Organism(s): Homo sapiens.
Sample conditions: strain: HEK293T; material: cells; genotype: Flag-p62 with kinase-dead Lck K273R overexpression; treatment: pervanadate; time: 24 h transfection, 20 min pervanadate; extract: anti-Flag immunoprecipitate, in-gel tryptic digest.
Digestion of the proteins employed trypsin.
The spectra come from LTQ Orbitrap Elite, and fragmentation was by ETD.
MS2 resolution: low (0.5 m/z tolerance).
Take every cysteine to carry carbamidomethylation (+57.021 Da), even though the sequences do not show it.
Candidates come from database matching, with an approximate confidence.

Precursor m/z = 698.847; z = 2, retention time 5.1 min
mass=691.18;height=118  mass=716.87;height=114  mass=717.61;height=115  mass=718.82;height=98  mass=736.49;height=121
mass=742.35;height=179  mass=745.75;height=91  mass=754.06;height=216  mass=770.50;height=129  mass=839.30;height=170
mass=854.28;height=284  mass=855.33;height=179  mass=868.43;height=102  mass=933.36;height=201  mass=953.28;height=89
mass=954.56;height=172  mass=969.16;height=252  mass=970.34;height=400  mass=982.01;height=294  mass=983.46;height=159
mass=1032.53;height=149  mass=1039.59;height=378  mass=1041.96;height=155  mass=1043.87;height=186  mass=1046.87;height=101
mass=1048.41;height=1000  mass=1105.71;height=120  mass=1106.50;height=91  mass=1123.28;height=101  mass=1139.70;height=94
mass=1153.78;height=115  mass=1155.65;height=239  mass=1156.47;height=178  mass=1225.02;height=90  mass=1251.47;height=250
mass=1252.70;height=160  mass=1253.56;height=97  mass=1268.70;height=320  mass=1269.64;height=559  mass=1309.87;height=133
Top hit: AGVNNGNPLDAVQQ, 0.99
Chemical formula: C57H93N19O22 | Calculated mass: 1395.6743 Da | Share of listed intensity explained: 10% | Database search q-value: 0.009 | Species: Streptomyces avidinii | Precursor neutral mass: 1395.679 Da | Residues the ladder does not order: G2-V3, N5-G6, N7-V12
Labelled peaks:
m/z 868.43: z8
m/z 1039.59: z10
m/z 1139.70: c12
m/z 1153.78: z11
m/z 1309.87: z13